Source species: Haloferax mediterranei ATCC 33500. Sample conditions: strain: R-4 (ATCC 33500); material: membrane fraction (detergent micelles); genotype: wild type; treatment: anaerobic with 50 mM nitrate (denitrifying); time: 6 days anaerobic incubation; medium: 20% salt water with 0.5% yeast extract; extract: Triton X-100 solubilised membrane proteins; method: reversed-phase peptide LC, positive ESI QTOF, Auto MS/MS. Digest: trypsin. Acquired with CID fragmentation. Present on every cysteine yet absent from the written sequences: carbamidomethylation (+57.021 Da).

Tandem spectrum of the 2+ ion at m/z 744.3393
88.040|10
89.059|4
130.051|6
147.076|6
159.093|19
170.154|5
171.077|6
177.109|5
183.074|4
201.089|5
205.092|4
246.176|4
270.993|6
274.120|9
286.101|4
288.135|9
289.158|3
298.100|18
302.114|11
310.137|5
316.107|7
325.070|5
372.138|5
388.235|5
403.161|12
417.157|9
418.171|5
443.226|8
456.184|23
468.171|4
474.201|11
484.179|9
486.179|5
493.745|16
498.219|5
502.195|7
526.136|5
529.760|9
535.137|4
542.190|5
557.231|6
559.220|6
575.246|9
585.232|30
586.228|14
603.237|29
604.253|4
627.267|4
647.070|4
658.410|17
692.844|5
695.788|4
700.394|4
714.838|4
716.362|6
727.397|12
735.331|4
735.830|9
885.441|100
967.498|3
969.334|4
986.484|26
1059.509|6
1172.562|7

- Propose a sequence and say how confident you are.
  EADWTPGDDIVNR (confidence 0.99)

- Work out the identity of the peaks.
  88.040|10 [immonium D]
89.059|4 [n/a]
130.051|6 [n/a]
147.076|6 [n/a]
159.093|19 [immonium W]
170.154|5 [n/a]
171.077|6 [n/a]
177.109|5 [n/a]
183.074|4 [b2-H2O]
201.089|5 [b2]
205.092|4 [n/a]
246.176|4 [n/a]
270.993|6 [n/a]
274.120|9 [n/a]
286.101|4 [n/a]
288.135|9 [WT internal]
289.158|3 [y2]
298.100|18 [b3-H2O]
302.114|11 [DW internal]
310.137|5 [n/a]
316.107|7 [n/a]
325.070|5 [n/a]
372.138|5 [n/a]
388.235|5 [y3]
403.161|12 [DWT internal]
417.157|9 [n/a]
418.171|5 [n/a]
443.226|8 [y8²⁺]
456.184|23 [n/a]
468.171|4 [n/a]
474.201|11 [n/a]
484.179|9 [b4-H2O]
486.179|5 [n/a]
493.745|16 [y9²⁺]
498.219|5 [PGDDI internal]
502.195|7 [b4]
526.136|5 [n/a]
529.760|9 [n/a]
535.137|4 [n/a]
542.190|5 [n/a]
557.231|6 [n/a]
559.220|6 [n/a]
575.246|9 [a5]
585.232|30 [b5-H2O]
586.228|14 [n/a]
603.237|29 [b5]
604.253|4 [n/a]
627.267|4 [n/a]
647.070|4 [n/a]
658.410|17 [n/a]
692.844|5 [n/a]
695.788|4 [n/a]
700.394|4 [n/a]
714.838|4 [n/a]
716.362|6 [n/a]
727.397|12 [n/a]
735.331|4 [p-H2O²⁺]
735.830|9 [p-NH3²⁺]
885.441|100 [y8]
967.498|3 [n/a]
969.334|4 [n/a]
986.484|26 [y9]
1059.509|6 [n/a]
1172.562|7 [y10]

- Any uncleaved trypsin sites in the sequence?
  Missed cleavages: none.

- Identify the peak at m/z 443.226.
  m/z 443.226 is y8²⁺: the last 8 residues (PGDDIVNR), charge 2+.

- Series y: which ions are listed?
  y2, y3, y8, y9 and y10.